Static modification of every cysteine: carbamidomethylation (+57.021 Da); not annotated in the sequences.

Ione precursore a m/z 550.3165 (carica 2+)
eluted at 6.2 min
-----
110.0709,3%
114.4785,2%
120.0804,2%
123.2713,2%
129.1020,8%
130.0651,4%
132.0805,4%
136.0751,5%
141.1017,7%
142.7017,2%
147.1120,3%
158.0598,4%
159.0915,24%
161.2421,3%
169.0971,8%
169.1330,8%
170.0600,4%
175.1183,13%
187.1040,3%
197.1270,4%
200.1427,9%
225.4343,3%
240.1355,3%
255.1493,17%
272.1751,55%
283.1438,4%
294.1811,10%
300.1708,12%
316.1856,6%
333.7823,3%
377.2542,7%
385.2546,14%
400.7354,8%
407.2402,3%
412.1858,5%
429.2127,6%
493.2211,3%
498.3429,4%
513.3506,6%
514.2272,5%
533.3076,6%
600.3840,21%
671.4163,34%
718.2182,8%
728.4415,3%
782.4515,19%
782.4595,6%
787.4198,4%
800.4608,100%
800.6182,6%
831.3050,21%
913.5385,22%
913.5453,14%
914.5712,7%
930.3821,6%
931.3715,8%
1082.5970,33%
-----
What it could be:
1) WLEASKPLR: low, 50%
2) WLEASKPIR: low, 50%
Peak annotations under the best match:
mz,ion
800.4608,y7
272.1751,a2
671.4163,y6
159.0915,imm W
600.3840,y5
782.4515,y7-H2O
385.2546,y3
913.5453,y8
175.1183,y1
300.1708,b2
400.7354,y7^2+
513.3506,y4
429.2127,b3

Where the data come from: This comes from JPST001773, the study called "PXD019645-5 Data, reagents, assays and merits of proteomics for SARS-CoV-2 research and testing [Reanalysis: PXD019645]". The digesting enzyme was trypsin. Instrument | Orbitrap Fusion Lumos.